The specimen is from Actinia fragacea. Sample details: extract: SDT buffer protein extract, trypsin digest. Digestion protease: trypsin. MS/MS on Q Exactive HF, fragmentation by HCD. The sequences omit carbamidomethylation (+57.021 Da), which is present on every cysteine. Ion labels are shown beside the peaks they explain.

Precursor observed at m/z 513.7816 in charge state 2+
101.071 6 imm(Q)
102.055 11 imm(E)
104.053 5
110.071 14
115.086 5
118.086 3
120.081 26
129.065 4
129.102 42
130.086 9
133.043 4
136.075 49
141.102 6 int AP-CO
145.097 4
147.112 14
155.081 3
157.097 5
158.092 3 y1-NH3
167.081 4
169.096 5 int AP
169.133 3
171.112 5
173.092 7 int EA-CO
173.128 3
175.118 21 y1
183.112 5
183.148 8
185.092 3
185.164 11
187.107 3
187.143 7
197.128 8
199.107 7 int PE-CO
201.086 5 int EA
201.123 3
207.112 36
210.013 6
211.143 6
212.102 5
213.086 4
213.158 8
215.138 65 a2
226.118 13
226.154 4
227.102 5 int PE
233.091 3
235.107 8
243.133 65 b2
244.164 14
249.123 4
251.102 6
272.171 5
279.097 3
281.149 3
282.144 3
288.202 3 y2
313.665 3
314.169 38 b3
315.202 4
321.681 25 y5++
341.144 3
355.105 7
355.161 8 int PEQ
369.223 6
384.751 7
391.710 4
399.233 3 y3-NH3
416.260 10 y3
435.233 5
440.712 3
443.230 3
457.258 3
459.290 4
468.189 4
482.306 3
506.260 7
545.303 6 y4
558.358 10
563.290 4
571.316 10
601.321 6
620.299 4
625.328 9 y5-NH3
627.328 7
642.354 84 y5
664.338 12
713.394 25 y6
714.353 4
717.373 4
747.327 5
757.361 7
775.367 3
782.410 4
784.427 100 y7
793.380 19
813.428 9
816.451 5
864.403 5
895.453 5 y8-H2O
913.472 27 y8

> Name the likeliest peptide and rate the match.
IEAAPEQLR, 99%

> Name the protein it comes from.
Beta-ureidopropionase (LOC116289666, A0A6P8HIQ9, Actinia tenebrosa), residues 74 to 82.

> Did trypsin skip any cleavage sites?
Missed cleavages: none.